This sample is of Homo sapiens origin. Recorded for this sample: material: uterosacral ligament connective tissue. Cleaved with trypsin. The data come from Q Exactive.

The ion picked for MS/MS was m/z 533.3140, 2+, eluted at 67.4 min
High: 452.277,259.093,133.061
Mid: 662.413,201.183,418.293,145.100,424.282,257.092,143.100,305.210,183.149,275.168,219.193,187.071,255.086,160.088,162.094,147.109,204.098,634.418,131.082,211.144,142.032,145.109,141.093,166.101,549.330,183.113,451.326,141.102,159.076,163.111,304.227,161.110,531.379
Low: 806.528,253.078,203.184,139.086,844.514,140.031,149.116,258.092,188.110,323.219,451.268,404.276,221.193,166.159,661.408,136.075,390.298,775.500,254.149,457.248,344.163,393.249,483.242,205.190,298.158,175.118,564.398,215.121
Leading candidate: [iTRAQ8plex]-FPILSAN (prob. 98%)
Modified residues: an iTRAQ 8-plex tag on the N-terminus
Elemental formula: C43[13C]7H80N11[15N]O13
Calculated monoisotopic mass: 1064.6173 Da
Precursor error: -3.6 ppm
Bonds covered: 6 of 6
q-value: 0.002
Cleavage: one end was not made by the enzyme
Order not fixed by the main ion series: none
Annotated peaks: 133.061 = y1 +N, 204.098 = y2 +A, 452.277 = b1 +[iTRAQ8plex]-F, 549.330 = b2 +P, 662.413 = b3 +I, 775.500 = b4 +L, 187.071 = y2-NH3, 844.514 = b5-H2O, 424.282 = a1, 634.418 = a3, 305.210 = cleaved tag